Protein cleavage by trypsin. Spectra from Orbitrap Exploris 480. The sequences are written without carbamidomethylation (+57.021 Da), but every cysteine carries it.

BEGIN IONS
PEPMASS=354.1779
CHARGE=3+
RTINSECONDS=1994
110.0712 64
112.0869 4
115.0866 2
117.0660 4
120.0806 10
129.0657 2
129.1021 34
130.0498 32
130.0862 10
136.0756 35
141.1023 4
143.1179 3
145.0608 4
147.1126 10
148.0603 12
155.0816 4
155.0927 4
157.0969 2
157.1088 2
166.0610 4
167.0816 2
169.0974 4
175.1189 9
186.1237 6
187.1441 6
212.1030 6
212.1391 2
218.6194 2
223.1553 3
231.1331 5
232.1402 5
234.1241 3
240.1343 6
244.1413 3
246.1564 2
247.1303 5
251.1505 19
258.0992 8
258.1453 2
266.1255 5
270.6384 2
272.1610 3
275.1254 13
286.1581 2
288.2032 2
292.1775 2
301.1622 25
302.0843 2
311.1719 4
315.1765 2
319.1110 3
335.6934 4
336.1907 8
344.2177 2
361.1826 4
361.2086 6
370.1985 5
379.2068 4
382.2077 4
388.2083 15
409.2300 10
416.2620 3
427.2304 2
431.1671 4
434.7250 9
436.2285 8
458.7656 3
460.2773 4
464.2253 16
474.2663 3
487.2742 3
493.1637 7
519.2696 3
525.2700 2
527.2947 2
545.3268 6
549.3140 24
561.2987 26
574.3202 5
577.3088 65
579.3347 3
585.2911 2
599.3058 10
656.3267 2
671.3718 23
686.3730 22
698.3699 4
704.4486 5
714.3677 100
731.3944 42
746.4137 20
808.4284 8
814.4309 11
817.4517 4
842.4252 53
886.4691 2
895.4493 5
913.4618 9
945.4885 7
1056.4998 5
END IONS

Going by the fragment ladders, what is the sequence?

Precursor neutral mass is 1059.512 Da (m/z 354.1779, charge state 3+).

b series, read from the N-terminus, beginning at a proton (1.007):
b2 244.1413: +243.1340 = a gap (could be D + K, or R + S, in either order)
b3 301.1622: +57.0209 = G
b4 464.2253: +163.0631 = Y
b5 577.3088: +113.0835 = L/I
b6 714.3677: +137.0589 = H
b7 842.4252: +128.0575 = Q
b8 913.4618: +71.0366 = A
MH+ minus water minus the last b ion: 129.05 = E

That gives {243.1340}GYLHQAE; these steps do not settle the rest. L is written for L/I.

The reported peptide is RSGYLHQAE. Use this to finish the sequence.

Gap 243.1340 -> RS (243.133)
The peptide's calculated mass is 1059.510 Da.

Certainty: confident
Ions assigned: 148.0603 [y1], 244.1413 [b2], 301.1622 [b3], 464.2253 [b4], 577.3088 [b5], 714.3677 [b6], 842.4252 [b7], 913.4618 [b8], 130.0498 [y1-H2O], 895.4493 [b8-H2O], 436.2285 [a4], 549.3140 [a5], 686.3730 [a6], 814.4309 [a7], 117.0660 [internal SG-CO], 145.0608 [internal SG], 223.1553 [internal LH-CO], 251.1505 [internal LH], 266.1255 [internal HQ], 379.2068 [internal LHQ], 110.0712 [immonium H], 112.0869 [immonium R-NH3], 136.0756 [immonium Y]